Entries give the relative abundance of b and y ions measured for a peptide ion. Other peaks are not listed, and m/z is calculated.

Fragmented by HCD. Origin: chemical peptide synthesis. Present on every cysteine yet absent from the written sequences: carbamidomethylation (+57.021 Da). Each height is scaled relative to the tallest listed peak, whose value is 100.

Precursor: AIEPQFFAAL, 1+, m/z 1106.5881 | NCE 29
<pre>
(185.128,13) [b2]
(203.139,2) [y2]
(274.176,5) [y3]
(314.171,11) [b3]
(411.224,4) [b4]
(421.245,4) [y4]
(539.282,16) [b5]
(568.313,11) [y5]
(686.351,42) [b6]
(696.372,2) [y6]
(793.424,100) [y7]
(833.419,31) [b7]
(904.456,30) [b8]
(922.467,5) [y8]
(975.493,17) [b9]
</pre>

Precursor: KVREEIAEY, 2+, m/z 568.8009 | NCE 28
<pre>
(182.081,38) [y1]
(311.124,8) [y2]
(321.682,2) [b5^2+]
(378.224,7) [b6^2+]
(382.161,4) [y3]
(384.272,2) [b3]
(413.743,23) [b7^2+]
(478.264,100) [b8^2+]
(513.314,2) [b4]
(642.357,10) [b5]
(755.441,21) [b6]
(826.478,41) [b7]
(909.431,4) [y7]
(955.521,34) [b8]
(1008.500,4) [y8]
</pre>

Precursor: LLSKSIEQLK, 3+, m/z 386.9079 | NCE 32
<pre>
(147.113,21) [y1]
(227.175,7) [b2]
(260.197,18) [y2]
(388.255,16) [y3]
(423.258,19) [y7^2+]
(466.774,24) [y8^2+]
(517.298,25) [y4]
(523.316,8) [y9^2+]
(529.334,2) [b5]
(630.382,19) [y5]
(717.414,100) [y6]
(845.509,10) [y7]
(932.541,10) [y8]
</pre>

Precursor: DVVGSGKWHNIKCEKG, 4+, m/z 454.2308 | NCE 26
<pre>
(204.134,2) [y2]
(215.103,14) [b2]
(424.718,2) [y7^2+]
(481.910,5) [y12^3+]
(500.917,41) [y13^3+]
(533.940,100) [y14^3+]
(566.963,2) [y15^3+]
(586.287,3) [y9^2+]
(621.302,3) [y5]
(650.335,4) [y10^2+]
(678.846,3) [y11^2+]
(722.362,5) [y12^2+]
(750.872,13) [y13^2+]
(848.429,1) [y7]
</pre>

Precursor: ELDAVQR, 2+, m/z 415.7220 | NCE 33
<pre>
(175.119,85) [y1]
(243.134,4) [b2]
(303.178,48) [y2]
(402.246,55) [y3]
(473.283,65) [y4]
(588.310,100) [y5]
(701.394,5) [y6]
</pre>

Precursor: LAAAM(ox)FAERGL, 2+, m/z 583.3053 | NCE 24
<pre>
(132.102,5) [y1]
(185.128,93) [b2]
(189.123,5) [y2]
(256.166,70) [b3]
(327.203,34) [b4]
(345.224,28) [y3]
(420.208,31) [y7^2+]
(455.726,29) [y8^2+]
(474.267,36) [y4]
(489.247,39) [b9^2+]
(491.245,85) [y9^2+]
(517.758,37) [b10^2+]
(526.763,39) [y10^2+]
(545.304,63) [y5]
(621.307,16) [b6]
(692.373,100) [y6]
(821.386,8) [b8]
(839.408,74) [y7]
(910.445,60) [y8]
(977.487,2) [b9]
(981.482,77) [y9]
(1034.509,4) [b10]
(1052.519,20) [y10]
</pre>

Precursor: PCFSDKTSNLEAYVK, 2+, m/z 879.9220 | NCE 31
<pre>
(147.113,32) [y1]
(246.181,44) [y2]
(258.091,100) [b2]
(405.159,28) [b3]
(409.245,32) [y3]
(480.282,40) [y4]
(492.191,12) [b4]
(607.218,44) [b5]
(609.324,12) [y5]
(640.285,12) [b11^2+]
(675.803,48) [b12^2+]
(722.408,4) [y6]
(735.313,28) [b6]
(751.380,16) [y13^2+]
(757.335,20) [b13^2+]
(806.869,4) [b14^2+]
(831.396,36) [y14^2+]
(923.483,16) [y8]
(1024.531,40) [y9]
(1037.436,8) [b9]
(1150.520,8) [b10]
(1152.626,24) [y10]
(1267.653,12) [y11]
(1279.562,12) [b11]
(1350.599,16) [b12]
(1354.685,28) [y12]
(1501.753,24) [y13]
(1513.663,12) [b13]
(1612.731,4) [b14]
</pre>

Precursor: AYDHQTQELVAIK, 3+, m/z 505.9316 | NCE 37
<pre>
(147.113,100) [y1]
(235.108,13) [b2]
(260.197,70) [y2]
(331.234,87) [y3]
(350.135,5) [b3]
(358.654,5) [b6^2+]
(422.683,3) [b7^2+]
(430.302,64) [y4]
(487.194,25) [b4]
(543.386,36) [y5]
(583.830,6) [y10^2+]
(615.252,30) [b5]
(641.344,3) [y11^2+]
(672.429,38) [y6]
(716.300,24) [b6]
(722.875,2) [y12^2+]
(800.488,7) [y7]
(844.358,12) [b7]
(901.535,10) [y8]
(973.401,22) [b8]
(1029.594,6) [y9]
(1086.485,5) [b9]
(1185.553,5) [b10]
</pre>

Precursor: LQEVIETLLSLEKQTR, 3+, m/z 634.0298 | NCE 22
<pre>
(242.150,29) [b2]
(371.193,7) [b3]
(470.261,4) [b4]
(594.851,2) [y10^2+]
(659.372,9) [y11^2+]
(715.914,20) [y12^2+]
(765.448,20) [y13^2+]
(829.970,100) [y14^2+]
(893.999,7) [y15^2+]
</pre>

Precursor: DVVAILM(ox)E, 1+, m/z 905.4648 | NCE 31
<pre>
(215.103,16) [b2]
(295.096,36) [y2]
(314.171,49) [b3]
(385.208,100) [b4]
(408.180,27) [y3]
(498.292,34) [b5]
(521.264,4) [y4]
(592.301,3) [y5]
(611.376,6) [b6]
</pre>

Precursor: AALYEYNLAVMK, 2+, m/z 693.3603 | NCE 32
<pre>
(143.081,25) [b2]
(147.113,15) [y1]
(256.166,58) [b3]
(278.153,27) [y2]
(377.222,25) [y3]
(419.229,4) [b4]
(448.259,27) [y4]
(548.271,3) [b5]
(561.343,14) [y5]
(565.781,4) [y9^2+]
(675.386,27) [y6]
(838.449,77) [y7]
(938.462,2) [b8]
(967.492,100) [y8]
(1130.555,85) [y9]
(1243.639,12) [y10]
</pre>

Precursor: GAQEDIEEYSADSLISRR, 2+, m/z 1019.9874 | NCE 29
<pre>
(129.066,2) [b2]
(175.119,21) [y1]
(257.124,6) [b3]
(386.167,4) [b4]
(418.252,3) [y3]
(501.194,8) [b5]
(531.336,2) [y4]
(584.309,9) [y10^2+]
(614.278,8) [b6]
(644.420,2) [y5]
(648.831,21) [y11^2+]
(713.352,5) [y12^2+]
(731.452,75) [y6]
(743.321,8) [b7]
(769.894,100) [y13^2+]
(827.408,20) [y14^2+]
(846.479,3) [y7]
(872.363,10) [b8]
(891.929,4) [y15^2+]
(955.958,6) [y16^2+]
(991.477,4) [y17^2+]
(1004.548,4) [y9]
(1035.427,8) [b9]
(1122.459,3) [b10]
(1167.612,7) [y10]
(1193.496,3) [b11]
(1296.654,3) [y11]
(1308.523,11) [b12]
(1864.856,4) [b17]
</pre>